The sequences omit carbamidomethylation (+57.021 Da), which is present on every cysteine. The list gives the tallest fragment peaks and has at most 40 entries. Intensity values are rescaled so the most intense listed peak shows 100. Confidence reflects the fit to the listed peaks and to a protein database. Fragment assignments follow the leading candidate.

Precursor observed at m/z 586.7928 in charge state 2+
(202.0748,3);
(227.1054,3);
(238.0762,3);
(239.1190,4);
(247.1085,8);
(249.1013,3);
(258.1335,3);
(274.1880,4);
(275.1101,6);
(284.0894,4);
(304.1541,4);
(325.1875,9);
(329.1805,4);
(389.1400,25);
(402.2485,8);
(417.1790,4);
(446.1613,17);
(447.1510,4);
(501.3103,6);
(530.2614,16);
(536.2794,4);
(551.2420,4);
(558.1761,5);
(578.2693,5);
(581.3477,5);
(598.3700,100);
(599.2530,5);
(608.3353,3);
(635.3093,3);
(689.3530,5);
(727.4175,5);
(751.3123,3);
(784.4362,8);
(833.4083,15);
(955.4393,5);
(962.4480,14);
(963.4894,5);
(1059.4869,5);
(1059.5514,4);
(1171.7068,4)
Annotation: 227.1054: internal EP, 247.1085: a2, 274.1880: y2, 325.1875: internal PVQ, 389.1400: b3, 402.2485: y3, 446.1613: b4, 501.3103: y4, 558.1761: b5-NH3, 578.2693: prec-NH3^2+, 581.3477: y5-NH3, 598.3700: y5, 727.4175: y6, 784.4362: y7
Potential peptides: {"(-17.03)-QYNGEPVQVR": 0.90}
PTMs: cyclisation to pyroglutamate on the N-terminus
Theoretical neutral mass: 1171.5622 Da
Explained intensity: 60%
Bond coverage: 6 of 9
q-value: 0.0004
Residues the ladder does not order: Q1-N3, V9-R10

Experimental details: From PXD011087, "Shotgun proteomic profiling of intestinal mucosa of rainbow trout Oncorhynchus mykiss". The biological source of the sample is Oncorhynchus mykiss. Conditions of this sample: material: posterior intestinal mucosa; treatment: Yersinia ruckeri biotype 1 (CSF007-82) bath exposure; time: 3 days post exposure; extract: FASP tryptic digest. The sample was digested using trypsin. Note that the instrument was TripleTOF 5600.